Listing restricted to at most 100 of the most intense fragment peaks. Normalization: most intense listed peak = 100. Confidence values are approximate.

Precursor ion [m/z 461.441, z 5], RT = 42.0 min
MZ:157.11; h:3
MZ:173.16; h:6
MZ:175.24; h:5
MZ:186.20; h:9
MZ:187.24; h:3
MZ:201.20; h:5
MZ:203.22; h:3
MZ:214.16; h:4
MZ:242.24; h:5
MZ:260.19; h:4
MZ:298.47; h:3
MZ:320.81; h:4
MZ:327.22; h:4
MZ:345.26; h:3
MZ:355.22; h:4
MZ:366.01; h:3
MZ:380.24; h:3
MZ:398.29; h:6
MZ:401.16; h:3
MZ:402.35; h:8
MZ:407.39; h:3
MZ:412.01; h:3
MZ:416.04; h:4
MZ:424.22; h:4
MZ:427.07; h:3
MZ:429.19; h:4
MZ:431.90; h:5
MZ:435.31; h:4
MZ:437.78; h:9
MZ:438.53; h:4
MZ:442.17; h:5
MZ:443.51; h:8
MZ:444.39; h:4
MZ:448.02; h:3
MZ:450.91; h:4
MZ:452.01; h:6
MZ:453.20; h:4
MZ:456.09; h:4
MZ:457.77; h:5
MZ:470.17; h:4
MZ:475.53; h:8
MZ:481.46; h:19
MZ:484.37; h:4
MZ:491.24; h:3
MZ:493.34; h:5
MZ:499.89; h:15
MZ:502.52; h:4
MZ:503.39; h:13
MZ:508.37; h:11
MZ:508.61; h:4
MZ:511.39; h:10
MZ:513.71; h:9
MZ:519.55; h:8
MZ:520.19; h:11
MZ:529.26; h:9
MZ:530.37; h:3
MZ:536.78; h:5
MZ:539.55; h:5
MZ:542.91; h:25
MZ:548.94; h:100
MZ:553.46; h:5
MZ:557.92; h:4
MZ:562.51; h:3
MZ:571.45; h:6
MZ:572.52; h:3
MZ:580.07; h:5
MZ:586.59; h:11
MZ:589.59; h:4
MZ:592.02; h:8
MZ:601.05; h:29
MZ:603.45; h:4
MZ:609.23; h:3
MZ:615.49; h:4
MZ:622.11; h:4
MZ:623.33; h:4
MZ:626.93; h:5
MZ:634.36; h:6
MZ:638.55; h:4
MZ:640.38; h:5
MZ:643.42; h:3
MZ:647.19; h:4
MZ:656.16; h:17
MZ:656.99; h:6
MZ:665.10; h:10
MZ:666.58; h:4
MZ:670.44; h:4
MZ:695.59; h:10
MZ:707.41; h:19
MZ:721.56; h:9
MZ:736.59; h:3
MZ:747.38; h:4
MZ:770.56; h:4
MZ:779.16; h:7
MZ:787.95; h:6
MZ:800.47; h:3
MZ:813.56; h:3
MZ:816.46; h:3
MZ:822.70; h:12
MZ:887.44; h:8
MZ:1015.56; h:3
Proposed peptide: TGTISSISDLQGKKSC(cam)HTGLGR
How sure: almost certain
Formula: C94H163N31O34S
Calculated mass: 2302.1699 Da
Order taken from the database: T1-T3, I4-S6, G12-K13, G19-G21
Fragment assignments: 175.24 [y1 +R], 402.35 [y4 +GLG], 503.39 [y5 +T], 640.38 [y6 +H], 800.47 [y7 +C(cam)], 887.44 [y8 +S], 1015.56 [y9 +K], 508.37 [y9 2+], 601.05 [y11 2+ +GK], 665.10 [y12 2+ +Q], 721.56 [y13 2+ +L], 481.46 [y13 3+], 822.70 [y15 2+ +SD], 548.94 [y15 3+], 586.59 [y16 3+ +I], 260.19 [b3 +TGT], 747.38 [b8], 656.16 [y12-H2O 2+], 529.26 [b6-H2O], 530.37 [b6-H2O M+1]

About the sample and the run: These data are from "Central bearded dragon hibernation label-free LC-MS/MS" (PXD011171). Taxonomy: Pogona vitticeps. The sample was digested using trypsin. Instrument | Orbitrap Fusion Lumos. Fragment m/z values are accurate only to about 0.5.